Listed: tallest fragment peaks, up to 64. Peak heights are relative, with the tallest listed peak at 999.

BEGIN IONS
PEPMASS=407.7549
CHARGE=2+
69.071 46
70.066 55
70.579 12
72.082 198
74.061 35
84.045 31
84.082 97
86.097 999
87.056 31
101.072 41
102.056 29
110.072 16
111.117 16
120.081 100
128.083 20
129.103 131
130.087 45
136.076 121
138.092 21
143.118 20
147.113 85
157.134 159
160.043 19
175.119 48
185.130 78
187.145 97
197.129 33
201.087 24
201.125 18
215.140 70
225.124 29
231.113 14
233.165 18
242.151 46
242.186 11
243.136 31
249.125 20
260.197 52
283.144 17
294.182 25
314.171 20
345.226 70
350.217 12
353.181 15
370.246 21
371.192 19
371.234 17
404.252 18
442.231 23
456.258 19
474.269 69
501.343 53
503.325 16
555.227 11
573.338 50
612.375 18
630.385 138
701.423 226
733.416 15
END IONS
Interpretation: IAELQLK (prob. 99%)
Monoisotopic mass: 813.4960 Da
Bonds covered: 5 of 6
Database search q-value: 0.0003
Precursor neutral mass: 813.495 Da
Order not shown by the fragments: L4-Q5
Assigned peaks: imm(L/I) 86.097, y6 701.423, a2 157.134, y5 630.385, y1-H2O 129.103, imm(K-NH3) 84.082, y1 147.113, b2 185.130, int(EL-CO) 215.140, y4 501.343, y2 260.197, int(LQ) 242.151, y1-NH3 130.087, imm(Q) 101.072, imm(E-H2O) 84.045, int(EL) 243.136, imm(E) 102.056, int(EL-H2O) 225.124, int(AE) 201.087, int(AELQ) 442.231, y3-H2O 370.246, b3 314.171, int(ELQ) 371.192, y5-H2O 612.375, y3-NH3 371.234, int(ELQ-H2O) 353.181, y2-H2O 242.186

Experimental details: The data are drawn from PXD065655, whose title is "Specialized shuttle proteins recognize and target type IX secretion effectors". The material is from Flavobacterium johnsoniae. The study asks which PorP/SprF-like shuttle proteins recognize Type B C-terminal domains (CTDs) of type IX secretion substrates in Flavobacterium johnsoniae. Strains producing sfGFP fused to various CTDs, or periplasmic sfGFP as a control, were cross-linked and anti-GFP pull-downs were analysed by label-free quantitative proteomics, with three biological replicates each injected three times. The sample: strain: CJ1827 (streptomycin-resistant derivative of ATCC 17061); material: cell lysate; medium: Casitone Yeast Extract (CYE); extract: anti-GFP co-immunoprecipitation after DSSO cross-linking. Protease used: trypsin. Instrument | Q Exactive Plus. Peaks come from MaxQuant's processed lists, in which most multiply charged fragments are given as 1+.